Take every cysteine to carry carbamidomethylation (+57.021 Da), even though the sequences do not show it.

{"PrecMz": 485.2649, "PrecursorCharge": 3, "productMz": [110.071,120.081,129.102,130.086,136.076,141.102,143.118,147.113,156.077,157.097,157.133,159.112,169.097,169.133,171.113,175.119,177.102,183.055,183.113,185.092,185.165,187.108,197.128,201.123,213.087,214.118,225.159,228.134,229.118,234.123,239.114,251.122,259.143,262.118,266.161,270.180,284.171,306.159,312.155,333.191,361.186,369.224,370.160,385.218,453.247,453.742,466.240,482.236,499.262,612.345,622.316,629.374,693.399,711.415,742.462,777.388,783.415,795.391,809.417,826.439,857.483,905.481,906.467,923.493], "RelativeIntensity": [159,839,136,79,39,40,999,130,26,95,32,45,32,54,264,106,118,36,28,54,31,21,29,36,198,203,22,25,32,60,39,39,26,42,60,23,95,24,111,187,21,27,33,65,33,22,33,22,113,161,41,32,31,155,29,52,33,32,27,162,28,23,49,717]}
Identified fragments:
mz,ion
147.113,y1 +K
284.171,y2 +H
385.218,y3 +T
499.262,y4 +N
612.345,y5 +L
711.415,y6 +V
826.439,y7 +D
923.493,y8 +P
171.113,b2 +GI
270.180,b3 +V
129.102,y1-H2O
130.086,y1-NH3
266.161,y2-H2O
482.236,y4-NH3
693.399,y6-H2O
809.417,y7-NH3
905.481,y8-H2O
906.467,y8-NH3
453.247,y8-H2O++
143.118,a2
157.097,VG internal
185.092,PD-CO internal
213.087,PD internal
214.118,VGG internal
228.134,LN internal
239.114,TH internal
262.118,GGF internal
312.155,PDV internal
361.186,VGGF internal
466.240,LNTH internal
110.071,Imm-H
120.081,Imm-F
Peptide call: GIVGGFPDVLNTHK (99%)
Modified residues: none | Elemental formula: C66H104N18O19 | Calculated mass: 1452.7725 Da | Share of listed intensity explained: 79% | Bonds covered: 10 of 13 | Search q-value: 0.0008 | Taxon: Spodoptera frugiperda | Observed mass: 1452.773 Da | Residues whose order the peaks leave open: G1-I2, G4-F6

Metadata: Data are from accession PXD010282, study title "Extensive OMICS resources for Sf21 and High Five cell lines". The study's record names Spodoptera frugiperda and Trichoplusia ni. Conditions of this sample: strain: Sf21; material: cells; extract: tryptic peptides, high pH reversed-phase prefractionated; method: MaxQuant Andromeda peak list, HCD FTMS. Protease: trypsin. Peaks come from MaxQuant's processed lists, in which most multiply charged fragments are given as 1+.